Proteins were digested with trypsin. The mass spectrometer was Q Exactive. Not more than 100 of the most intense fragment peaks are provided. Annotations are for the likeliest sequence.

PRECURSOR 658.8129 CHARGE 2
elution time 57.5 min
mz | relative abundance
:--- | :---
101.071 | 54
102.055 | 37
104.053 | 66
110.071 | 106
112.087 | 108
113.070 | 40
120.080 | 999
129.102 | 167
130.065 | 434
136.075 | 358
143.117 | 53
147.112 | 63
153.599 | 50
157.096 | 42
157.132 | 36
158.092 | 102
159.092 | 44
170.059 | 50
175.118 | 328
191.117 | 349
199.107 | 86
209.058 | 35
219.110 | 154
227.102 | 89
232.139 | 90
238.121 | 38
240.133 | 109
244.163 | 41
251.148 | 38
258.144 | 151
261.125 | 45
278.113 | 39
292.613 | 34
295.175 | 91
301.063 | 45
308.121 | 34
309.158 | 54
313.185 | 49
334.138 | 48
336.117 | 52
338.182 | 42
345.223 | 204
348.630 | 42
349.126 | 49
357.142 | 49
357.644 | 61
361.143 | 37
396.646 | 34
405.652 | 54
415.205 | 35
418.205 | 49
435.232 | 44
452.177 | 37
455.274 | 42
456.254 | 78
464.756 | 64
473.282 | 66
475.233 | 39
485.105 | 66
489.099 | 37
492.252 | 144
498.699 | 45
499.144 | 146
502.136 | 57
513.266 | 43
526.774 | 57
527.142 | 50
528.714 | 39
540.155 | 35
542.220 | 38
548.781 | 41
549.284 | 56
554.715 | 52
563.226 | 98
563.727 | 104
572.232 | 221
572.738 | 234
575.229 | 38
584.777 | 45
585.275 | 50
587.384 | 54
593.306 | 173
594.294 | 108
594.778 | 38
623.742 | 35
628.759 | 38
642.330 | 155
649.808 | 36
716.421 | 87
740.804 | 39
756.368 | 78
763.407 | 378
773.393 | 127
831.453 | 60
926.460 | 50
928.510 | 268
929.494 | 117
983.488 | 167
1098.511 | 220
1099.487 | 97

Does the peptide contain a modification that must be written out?
Negative.

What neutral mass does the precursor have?
The neutral mass is 1315.611 Da, from (m/z − 1.00728) × 2.

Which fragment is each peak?
175.118 → y_1 +R
338.182 → y_2 +Y
435.232 → y_3 +P
492.252 → y_4 +G
593.306 → y_5 +T
763.407 → y_7 +GL
926.460 → y_8 +Y
983.488 → y_9 +G
1098.511 → y_10 +D
585.275 → y_11++ +A
219.110 → b_2 +FA
334.138 → b_3 +D
158.092 → y_1-NH3
418.205 → y_3-NH3
475.233 → y_4-NH3
191.117 → a_2
649.808 → prec-H2O++
278.113 → int. GYG
336.117 → int. DGY
112.087 → R-NH3 immonium
120.080 → F immonium
136.075 → Y immonium

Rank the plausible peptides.
- FADGYGLTGPYR (near certain)

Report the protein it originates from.
Putative UDP-alpha-N-acetylglucosamine 3-alpha-N-acetyl-L-fucosaminyltransferase (NITMOv2_3490, A0A0K2GGZ6), residues 45 to 56.

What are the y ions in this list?
y1, y2, y3, y4, y5, y7, y8, y9, y10 and y11.

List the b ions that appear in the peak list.
b2 and b3.

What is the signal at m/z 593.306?
The ion at m/z 593.306 is y_5, corresponding to the last 5 residues (TGPYR), charge 1+.